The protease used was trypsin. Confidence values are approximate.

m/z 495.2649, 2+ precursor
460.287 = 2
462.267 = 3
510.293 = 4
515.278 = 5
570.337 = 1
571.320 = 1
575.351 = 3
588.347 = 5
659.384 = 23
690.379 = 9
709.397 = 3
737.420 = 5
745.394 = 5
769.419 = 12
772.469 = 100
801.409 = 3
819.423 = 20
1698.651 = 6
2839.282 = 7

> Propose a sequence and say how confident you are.
GLEDLSVTR, probability 99%

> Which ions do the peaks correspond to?
- 462.267: y4
- 575.351: y5
- 690.379: y6
- 801.409: y7-H2O
- 819.423: y7

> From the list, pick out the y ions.
y4, y5, y6 and y7.

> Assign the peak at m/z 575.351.
m/z: 575.351 | Ion: y5 | Description: the last 5 residues (LSVTR), charge 1+